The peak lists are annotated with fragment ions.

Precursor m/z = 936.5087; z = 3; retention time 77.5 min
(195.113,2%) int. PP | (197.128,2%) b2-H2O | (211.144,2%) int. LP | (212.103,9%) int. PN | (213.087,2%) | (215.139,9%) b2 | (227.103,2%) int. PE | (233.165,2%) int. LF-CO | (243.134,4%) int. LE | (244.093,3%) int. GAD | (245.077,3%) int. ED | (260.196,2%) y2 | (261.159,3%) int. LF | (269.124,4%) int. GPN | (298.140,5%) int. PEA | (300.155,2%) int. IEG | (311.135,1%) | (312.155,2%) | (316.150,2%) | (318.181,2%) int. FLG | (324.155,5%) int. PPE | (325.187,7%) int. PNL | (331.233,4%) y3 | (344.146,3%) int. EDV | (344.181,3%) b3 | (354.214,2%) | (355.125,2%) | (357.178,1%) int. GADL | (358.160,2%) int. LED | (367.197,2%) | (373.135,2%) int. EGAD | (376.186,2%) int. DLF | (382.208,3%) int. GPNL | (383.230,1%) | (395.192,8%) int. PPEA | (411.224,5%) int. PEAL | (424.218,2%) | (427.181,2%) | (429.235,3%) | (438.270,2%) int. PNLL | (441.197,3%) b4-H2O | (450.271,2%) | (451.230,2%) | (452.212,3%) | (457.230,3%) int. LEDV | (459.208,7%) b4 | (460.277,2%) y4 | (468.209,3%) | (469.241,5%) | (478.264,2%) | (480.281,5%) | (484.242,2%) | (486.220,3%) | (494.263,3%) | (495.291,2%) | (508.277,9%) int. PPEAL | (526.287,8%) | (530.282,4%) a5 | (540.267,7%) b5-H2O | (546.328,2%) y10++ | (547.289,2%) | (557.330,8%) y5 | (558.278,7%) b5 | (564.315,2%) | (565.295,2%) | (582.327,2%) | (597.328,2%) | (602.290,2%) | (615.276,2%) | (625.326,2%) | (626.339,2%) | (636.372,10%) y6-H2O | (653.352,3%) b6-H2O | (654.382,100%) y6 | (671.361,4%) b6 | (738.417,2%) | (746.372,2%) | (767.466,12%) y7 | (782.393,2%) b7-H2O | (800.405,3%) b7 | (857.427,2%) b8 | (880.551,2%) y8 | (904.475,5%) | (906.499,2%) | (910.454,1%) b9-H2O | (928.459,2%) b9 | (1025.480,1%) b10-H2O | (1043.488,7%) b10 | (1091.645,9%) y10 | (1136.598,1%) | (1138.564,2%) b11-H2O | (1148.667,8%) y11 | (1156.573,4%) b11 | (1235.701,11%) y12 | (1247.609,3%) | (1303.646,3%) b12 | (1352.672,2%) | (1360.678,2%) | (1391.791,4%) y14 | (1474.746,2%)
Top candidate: TLEDVIEGADLFLGVSGPNLLPPEALK
Probability correct: 99%
Other contenders: none found
Calculated mass: 2806.5004 Da | Share of listed intensity explained: 78% | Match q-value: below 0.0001 | Source protein: NADP-dependent malic enzyme (maeB, B6EMM5) | Location: 247-273 | Measured neutral mass: 2806.504 Da | Order not fixed by the main ion series: T1-L2, G14-V15, P18-N19, L26-K27

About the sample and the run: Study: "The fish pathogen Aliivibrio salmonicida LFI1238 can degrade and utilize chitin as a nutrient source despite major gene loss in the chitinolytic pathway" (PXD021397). Source species: Aliivibrio salmonicida LFI1238. Sample conditions: strain: LFI1238; medium: minimal medium with 1% beta-chitin as sole carbon source; time: mid-exponential phase. The digesting enzyme was trypsin. Setup: Q Exactive, HCD.